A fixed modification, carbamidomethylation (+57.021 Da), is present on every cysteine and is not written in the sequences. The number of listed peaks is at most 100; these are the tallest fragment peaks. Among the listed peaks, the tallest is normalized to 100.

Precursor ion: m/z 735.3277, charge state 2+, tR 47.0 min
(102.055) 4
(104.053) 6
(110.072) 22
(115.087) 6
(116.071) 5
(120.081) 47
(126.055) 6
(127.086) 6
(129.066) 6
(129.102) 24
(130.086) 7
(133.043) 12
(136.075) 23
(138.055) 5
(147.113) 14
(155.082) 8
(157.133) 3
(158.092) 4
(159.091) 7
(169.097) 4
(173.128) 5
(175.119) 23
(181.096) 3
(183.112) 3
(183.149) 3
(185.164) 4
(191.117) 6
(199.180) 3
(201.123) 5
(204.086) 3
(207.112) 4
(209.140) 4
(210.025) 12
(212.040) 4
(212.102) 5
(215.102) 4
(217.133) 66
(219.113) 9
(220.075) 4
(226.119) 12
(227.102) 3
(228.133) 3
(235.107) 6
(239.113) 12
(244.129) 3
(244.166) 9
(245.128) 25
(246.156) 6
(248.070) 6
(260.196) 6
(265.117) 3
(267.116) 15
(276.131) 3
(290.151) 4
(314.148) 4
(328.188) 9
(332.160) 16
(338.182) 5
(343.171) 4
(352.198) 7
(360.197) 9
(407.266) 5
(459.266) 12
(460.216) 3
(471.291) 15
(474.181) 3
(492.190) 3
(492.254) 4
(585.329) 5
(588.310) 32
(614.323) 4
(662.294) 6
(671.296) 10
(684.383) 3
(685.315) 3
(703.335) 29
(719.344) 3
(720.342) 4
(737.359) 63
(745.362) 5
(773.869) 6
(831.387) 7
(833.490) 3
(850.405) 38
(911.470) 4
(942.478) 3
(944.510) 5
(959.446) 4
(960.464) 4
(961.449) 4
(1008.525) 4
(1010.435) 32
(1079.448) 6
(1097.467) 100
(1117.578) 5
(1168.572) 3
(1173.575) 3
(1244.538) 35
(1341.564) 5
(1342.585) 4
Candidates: {"GAPFSCFDEVNAR": "99%"}
Modified residues: only the fixed ones
Share of listed intensity explained: 54%
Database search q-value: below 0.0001
Observed mass: 1468.641 Da
Order taken from the database: G1-A2
Annotation: 102.055 (imm(E)), 120.081 (imm(F)), 129.066 (b2), 133.043 (imm(C(cam))), 158.092 (y1-NH3), 169.097 (int. AP), 175.119 (y1), 207.112 (int. FS-CO), 217.133 (int. PF-CO), 220.075 (int. SC-CO), 226.119 (b3), 235.107 (int. FS), 245.128 (int. PF), 246.156 (y2), 248.070 (int. SC), 314.148 (int. PFS-H2O), 332.160 (int. PFS), 343.171 (y3-NH3), 360.197 (y3), 459.266 (y4), 460.216 (b5), 492.190 (int. PFSC), 588.310 (y5), 662.294 (y11-H2O^2), 671.296 (y11^2), 703.335 (y6), 850.405 (y7), 1010.435 (y8), 1079.448 (y9-H2O), 1097.467 (y9), 1244.538 (y10)

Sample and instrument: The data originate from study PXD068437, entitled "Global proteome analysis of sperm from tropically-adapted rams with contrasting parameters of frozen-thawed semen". The sample material stems from Ovis aries. Recorded for this sample: strain: hair sheep. Enzyme used for proteolysis: trypsin. The experiment used Q Exactive Plus as its mass spectrometer.